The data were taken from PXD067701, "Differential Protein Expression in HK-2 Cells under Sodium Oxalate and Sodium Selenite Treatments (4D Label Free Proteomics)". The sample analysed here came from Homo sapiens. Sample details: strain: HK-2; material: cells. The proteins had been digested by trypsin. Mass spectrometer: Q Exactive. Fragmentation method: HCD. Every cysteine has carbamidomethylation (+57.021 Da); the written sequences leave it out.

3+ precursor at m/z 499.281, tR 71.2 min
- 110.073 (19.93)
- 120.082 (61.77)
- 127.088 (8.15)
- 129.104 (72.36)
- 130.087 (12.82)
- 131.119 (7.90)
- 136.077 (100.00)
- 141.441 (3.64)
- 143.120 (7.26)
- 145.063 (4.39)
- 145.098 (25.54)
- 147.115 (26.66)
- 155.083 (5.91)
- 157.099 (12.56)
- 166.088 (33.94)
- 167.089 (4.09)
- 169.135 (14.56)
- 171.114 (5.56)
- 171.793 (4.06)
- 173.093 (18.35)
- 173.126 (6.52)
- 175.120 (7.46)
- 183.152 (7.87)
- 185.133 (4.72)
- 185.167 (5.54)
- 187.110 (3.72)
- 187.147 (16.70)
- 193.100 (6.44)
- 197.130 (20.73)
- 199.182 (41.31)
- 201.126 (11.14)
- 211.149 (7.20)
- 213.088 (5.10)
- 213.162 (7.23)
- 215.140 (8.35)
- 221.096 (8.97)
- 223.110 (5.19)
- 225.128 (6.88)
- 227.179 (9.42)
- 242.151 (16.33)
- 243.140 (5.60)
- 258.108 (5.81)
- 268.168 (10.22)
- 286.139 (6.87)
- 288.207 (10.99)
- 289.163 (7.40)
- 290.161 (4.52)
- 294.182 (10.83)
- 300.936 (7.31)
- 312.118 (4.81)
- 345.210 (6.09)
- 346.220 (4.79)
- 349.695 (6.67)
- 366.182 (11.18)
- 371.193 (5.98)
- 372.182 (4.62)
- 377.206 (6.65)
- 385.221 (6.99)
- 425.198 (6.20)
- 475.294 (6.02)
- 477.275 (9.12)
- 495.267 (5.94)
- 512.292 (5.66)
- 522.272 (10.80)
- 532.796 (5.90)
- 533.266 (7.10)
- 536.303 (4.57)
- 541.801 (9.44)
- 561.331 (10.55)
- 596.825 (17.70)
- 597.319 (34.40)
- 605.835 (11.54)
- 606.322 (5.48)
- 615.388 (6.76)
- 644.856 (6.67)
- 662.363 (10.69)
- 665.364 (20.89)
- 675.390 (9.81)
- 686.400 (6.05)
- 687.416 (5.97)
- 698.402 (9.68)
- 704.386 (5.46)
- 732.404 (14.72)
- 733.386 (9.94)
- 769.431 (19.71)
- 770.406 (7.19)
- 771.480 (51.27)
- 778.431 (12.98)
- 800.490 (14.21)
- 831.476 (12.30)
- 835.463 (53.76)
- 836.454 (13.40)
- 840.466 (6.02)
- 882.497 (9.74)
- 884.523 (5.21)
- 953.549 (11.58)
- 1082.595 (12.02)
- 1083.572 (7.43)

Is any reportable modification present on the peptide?
No, none.

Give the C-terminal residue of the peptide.
That is lysine (K).

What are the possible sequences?
ATLQEALAHALTEK [0.99]

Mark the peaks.
y(1) 147.115 | y(3) 377.206 | y(5) 561.331 | y(6) 698.402 | y(6)++ 349.695 | y(7) 769.431 | y(7)++ 385.221 | y(8) 882.497 | y(9) 953.549 | y(9)++ 477.275 | y(10) 1082.595 | y(10)++ 541.801 | y(11)++ 605.835 | y(12)++ 662.363 | b(2) 173.093 | y(1)-H2O 129.104 | y(1)-NH3 130.087 | y(10)-H2O++ 532.796 | y(11)-H2O++ 596.825 | y(11)-NH3++ 597.319 | y(13)-NH3++ 704.386 | b(2)-H2O 155.083 | b(3)-H2O 268.168 | b(10)-NH3++ 495.267 | a(2) 145.098 | internal LQE 371.193 | immonium H 110.073

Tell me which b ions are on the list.
b2.

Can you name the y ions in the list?
y1, y3, y5, y6, y7, y8, y9, y10, y11 and y12.

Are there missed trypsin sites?
No missed sites.

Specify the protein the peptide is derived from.
Nuclear mitotic apparatus protein 1 (NUMA1, Q14980), residues 1046 to 1059.